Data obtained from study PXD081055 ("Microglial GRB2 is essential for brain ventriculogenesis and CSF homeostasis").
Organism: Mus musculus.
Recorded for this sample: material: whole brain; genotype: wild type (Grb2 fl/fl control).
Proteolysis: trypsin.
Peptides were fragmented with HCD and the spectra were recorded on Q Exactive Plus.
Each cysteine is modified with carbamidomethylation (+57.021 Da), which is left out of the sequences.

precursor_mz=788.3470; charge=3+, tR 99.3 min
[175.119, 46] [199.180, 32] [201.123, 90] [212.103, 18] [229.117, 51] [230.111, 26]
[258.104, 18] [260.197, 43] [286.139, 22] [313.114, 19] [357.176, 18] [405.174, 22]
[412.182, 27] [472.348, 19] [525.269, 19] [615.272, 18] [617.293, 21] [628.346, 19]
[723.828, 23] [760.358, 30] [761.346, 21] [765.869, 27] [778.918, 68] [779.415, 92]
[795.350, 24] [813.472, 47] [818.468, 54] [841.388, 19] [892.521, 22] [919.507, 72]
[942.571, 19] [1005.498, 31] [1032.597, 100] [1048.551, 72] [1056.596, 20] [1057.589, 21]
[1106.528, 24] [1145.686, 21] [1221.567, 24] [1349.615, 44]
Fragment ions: y1 = 175.119 | y6 = 617.293 | y8 = 841.388 | b2 = 229.117 | a2 = 201.123
Interpretation: LDAWDEAQVEFM(ox)ASHGNEAAR (prob. 0.60); or anything else (prob. 0.40)
Precursor neutral mass: 2362.019 Da